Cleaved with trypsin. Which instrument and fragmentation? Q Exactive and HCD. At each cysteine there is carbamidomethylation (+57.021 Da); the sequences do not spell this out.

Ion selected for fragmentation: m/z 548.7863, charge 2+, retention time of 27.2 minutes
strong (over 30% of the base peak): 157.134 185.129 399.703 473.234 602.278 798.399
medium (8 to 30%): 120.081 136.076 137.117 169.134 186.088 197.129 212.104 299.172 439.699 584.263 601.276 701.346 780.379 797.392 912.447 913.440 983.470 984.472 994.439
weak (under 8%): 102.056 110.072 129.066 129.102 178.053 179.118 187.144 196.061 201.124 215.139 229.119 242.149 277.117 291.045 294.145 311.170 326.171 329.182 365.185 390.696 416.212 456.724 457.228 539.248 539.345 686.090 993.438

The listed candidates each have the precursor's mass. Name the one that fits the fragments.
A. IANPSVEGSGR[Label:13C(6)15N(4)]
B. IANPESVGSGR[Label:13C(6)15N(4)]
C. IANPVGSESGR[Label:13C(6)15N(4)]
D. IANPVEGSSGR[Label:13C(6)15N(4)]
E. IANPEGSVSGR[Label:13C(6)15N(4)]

Answer: D
Count the b and y ions that match: 10 for A, 10 for B, 11 for C, 13 for D and 10 for E.

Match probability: 0.99
Fragment annotation: 102.056 (imm(E)) | 157.134 (a2) | 169.134 (PV-CO internal) | 185.129 (b2) | 186.088 (AN internal) | 197.129 (PV internal) | 201.124 (VE-CO internal) | 212.104 (NP internal) | 229.119 (VE internal) | 242.149 (y2) | 299.172 (b3) | 311.170 (y3-H2O) | 326.171 (PVE internal) | 329.182 (y3) | 390.696 (y8-H2O²⁺) | 399.703 (y8²⁺) | 416.212 (y4) | 456.724 (y9²⁺) | 473.234 (y5) | 584.263 (y6-H2O) | 602.278 (y6) | 701.346 (y7) | 798.399 (y8) | 912.447 (b10) | 983.470 (y10) | 984.472 (y10 13C)